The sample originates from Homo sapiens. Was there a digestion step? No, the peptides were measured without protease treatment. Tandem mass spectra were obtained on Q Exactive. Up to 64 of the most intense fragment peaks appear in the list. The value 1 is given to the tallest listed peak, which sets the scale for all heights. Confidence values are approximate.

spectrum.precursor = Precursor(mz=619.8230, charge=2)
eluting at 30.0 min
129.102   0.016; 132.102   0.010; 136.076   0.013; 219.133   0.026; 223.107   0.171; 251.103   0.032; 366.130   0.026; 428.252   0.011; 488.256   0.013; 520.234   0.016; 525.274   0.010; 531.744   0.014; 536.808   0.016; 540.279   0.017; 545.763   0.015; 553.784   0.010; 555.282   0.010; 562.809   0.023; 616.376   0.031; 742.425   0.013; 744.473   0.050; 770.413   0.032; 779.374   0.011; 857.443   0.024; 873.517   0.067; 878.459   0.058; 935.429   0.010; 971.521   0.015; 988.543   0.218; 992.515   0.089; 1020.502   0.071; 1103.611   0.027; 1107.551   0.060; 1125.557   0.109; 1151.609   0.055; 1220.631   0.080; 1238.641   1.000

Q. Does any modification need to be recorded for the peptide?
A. The answer is no.

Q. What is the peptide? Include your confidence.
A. SYDEKRQLSL
Conf.: 99%

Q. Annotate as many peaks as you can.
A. {"y1": 132.102, "immonium Y": 136.076, "y2": 219.133, "a2": 223.107, "b2": 251.103, "b3": 366.130, "y7-H2O^2": 428.252, "b9-NH3^2": 545.763, "y5": 616.376, "y6": 744.473, "b6": 779.374, "y7": 873.517, "y8-NH3": 971.521, "y8": 988.543, "a8": 992.515, "b8": 1020.502, "b9": 1107.551, "y9": 1151.609, "p": 1238.641}

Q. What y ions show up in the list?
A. y1, y2, y5, y6, y7, y8 and y9.